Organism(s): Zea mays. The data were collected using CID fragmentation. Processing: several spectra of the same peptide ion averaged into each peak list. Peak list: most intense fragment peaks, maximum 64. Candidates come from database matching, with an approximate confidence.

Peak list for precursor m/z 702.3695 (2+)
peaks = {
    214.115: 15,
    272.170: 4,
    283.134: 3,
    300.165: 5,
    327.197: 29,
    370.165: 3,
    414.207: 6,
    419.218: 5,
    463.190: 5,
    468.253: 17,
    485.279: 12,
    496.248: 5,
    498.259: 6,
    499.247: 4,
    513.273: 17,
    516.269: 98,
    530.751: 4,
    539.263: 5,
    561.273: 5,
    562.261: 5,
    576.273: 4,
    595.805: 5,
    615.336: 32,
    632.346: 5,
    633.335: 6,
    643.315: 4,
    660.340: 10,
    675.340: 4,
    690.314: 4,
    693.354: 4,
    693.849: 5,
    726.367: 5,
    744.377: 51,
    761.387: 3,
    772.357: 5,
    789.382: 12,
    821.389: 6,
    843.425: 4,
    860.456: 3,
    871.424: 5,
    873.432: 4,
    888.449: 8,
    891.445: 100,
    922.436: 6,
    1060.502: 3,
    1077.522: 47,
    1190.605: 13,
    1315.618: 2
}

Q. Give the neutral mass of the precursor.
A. Neutral mass = 2 × (m/z − 1.00728) = 1402.724 Da.

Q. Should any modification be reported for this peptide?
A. No modification to report.

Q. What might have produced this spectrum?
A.
- VNLWFEVPGQSK [very strong, 99%]

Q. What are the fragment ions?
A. [(419.218, "y4"), (516.269, "y5"), (615.336, "y6"), (744.377, "y7"), (891.445, "y8"), (1077.522, "y9"), (539.263, "y9^2"), (1190.605, "y10"), (595.805, "y10^2"), (214.115, "b2"), (327.197, "b3"), (513.273, "b4"), (660.340, "b5"), (789.382, "b6"), (888.449, "b7"), (498.259, "y5-H2O"), (499.247, "y5-NH3"), (726.367, "y7-H2O"), (873.432, "y8-H2O"), (1060.502, "y9-NH3"), (530.751, "y9-NH3^2"), (496.248, "b4-NH3"), (643.315, "b5-NH3"), (772.357, "b6-NH3"), (871.424, "b7-NH3"), (485.279, "a4"), (632.346, "a5"), (761.387, "a6"), (860.456, "a7"), (693.354, "prec-H2O^2"), (693.849, "prec-NH3^2"), (272.170, "int. LW-CO"), (283.134, "int. PGQ"), (300.165, "int. LW"), (370.165, "int. PGQS"), (414.207, "int. NLW"), (463.190, "int. WFE"), (561.273, "int. NLWF"), (562.261, "int. WFEV"), (576.273, "int. LWFE")]